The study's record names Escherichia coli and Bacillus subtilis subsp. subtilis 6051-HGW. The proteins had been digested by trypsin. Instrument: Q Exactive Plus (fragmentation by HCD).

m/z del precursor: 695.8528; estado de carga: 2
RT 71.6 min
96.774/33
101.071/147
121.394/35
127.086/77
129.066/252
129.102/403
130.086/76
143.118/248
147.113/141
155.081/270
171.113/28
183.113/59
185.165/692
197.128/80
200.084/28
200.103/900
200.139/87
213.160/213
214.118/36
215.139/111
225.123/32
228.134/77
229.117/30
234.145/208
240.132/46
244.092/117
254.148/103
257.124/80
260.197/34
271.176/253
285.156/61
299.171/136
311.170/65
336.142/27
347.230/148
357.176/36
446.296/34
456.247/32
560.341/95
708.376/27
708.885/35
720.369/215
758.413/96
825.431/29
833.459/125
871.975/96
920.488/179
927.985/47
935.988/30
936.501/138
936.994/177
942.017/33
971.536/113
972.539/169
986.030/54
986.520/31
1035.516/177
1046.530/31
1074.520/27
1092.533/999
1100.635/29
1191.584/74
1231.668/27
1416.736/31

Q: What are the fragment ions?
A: y(1) +K = 147.113 | y(2) +S = 234.145 | y(3) +L = 347.230 | y(4) +V = 446.296 | y(5) +N = 560.341 | y(6) +C[+57.0215] = 720.369 | y(7) +L = 833.459 | y(8) +S = 920.488 | y(9) +D = 1035.516 | y(10) +G = 1092.533 | b(2) +GA = 129.066 | b(3) +A = 200.103 | b(4) +V = 299.171 | y(1)-18 = 129.102 | y(1)-17 = 130.086 | y(10)-18 = 1074.520 | a(2) = 101.071 | a(4) = 271.176 | internal-AV-28 = 143.118 | internal-AV = 171.113 | internal-VL-28 = 185.165 | internal-VL = 213.160 | internal-NV = 214.118 | internal-AVG = 228.134

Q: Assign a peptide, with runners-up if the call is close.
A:
1. GAAVGDSLC[+57.0215]NVLSK (99%)

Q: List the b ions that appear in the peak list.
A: b2, b3 and b4.

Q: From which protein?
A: Arginine--tRNA ligase (argS, P46906, Bacillus subtilis), residues 145 to 158.

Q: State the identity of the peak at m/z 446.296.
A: Ion: y(4). m/z: 446.296. Corresponds to the last 4 residues (VLSK), charge 1+.